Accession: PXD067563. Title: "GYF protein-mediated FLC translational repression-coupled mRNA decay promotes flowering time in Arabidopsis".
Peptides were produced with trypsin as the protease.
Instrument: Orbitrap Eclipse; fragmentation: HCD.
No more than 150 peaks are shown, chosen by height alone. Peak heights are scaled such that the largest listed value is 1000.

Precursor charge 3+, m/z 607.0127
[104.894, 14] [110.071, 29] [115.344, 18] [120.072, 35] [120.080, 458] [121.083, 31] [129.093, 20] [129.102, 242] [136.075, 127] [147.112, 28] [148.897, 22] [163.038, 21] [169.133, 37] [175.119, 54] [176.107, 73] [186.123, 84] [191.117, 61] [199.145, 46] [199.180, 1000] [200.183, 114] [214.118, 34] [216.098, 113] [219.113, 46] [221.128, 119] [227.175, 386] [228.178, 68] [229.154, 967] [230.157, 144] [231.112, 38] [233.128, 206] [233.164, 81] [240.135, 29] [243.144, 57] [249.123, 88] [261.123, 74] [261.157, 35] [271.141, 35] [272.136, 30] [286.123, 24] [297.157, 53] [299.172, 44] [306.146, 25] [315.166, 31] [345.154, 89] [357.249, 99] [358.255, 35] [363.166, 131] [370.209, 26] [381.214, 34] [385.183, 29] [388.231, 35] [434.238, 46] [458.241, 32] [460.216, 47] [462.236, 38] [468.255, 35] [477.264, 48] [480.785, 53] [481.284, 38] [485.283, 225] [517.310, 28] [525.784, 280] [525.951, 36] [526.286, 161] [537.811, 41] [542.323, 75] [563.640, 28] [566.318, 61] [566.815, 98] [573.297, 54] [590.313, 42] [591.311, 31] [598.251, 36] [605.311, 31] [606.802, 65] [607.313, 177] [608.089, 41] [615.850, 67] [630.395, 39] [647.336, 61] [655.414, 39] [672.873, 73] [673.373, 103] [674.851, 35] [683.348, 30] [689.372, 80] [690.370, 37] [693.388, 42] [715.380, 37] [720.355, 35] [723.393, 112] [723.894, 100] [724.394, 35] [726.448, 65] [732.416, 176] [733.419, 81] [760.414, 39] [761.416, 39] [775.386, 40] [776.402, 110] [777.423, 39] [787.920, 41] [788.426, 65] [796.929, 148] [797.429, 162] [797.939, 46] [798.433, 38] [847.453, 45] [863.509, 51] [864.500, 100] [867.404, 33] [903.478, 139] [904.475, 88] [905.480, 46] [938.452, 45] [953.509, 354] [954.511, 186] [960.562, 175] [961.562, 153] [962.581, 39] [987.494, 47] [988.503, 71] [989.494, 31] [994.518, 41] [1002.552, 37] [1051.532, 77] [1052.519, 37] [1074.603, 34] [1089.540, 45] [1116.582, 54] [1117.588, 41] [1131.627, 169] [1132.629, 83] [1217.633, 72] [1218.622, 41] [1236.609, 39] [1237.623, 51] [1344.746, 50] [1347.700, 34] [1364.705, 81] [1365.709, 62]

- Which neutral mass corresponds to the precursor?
  Computed: 1818.016 Da. Method: (m/z − 1.00728) × 3.

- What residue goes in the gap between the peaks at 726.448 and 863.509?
  Taking the difference yields 137.061, in agreement with histidine (H), residue mass 137.059.

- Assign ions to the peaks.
  229.154 y2, 357.249 y3, 542.323 y5, 655.414 y6, 726.448 y7, 863.509 y8, 960.562 y9, 480.785 y9²⁺, 1074.603 y10, 537.811 y10²⁺, 1131.627 y11, 566.318 y11²⁺, 615.850 y12²⁺, 1344.746 y13, 672.873 y13²⁺, 723.393 y14²⁺, 796.929 y15²⁺, 227.175 b2, 787.920 y15-H2O²⁺, 199.180 a2, 186.123 internal NV-CO, 214.118 internal NV, 216.098 internal TN, 221.128 internal FT-CO, 231.112 internal FT-H2O, 233.164 internal IF-CO, 249.123 internal FT, 261.157 internal IF, 271.141 internal NVG, 297.157 internal TNV-H2O, 299.172 internal LGQ, 315.166 internal TNV, 345.154 internal FTN-H2O, 363.166 internal FTN, 370.209 internal ALGQ, 385.183 internal NVGN, 462.236 internal FTNV, 110.071 Imm-H, 120.080 Imm-F, 121.083 Imm-F M+1, 200.183 a2 M+1, 228.178 b2 M+1, 230.157 y2 M+1, 358.255 y3 M+1, 481.284 y9²⁺ M+1, 673.373 y13²⁺ M+1, 723.894 y14²⁺ M+1, 724.394 y14²⁺ M+2, 788.426 y15-H2O²⁺ M+1, 797.429 y15²⁺ M+1, 961.562 y9 M+1, 1132.629 y11 M+1

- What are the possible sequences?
  IIFTNVGNPHALGQKPL, probability 0.99

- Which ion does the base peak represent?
  At m/z 199.180: a2, corresponding to the first 2 residues (II), charge 1+, minus CO.

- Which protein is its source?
  Glutamate--glyoxylate aminotransferase 1 (GGAT1, Q9LR30), residues 40 to 56 (other genes whose proteins hold it: 3).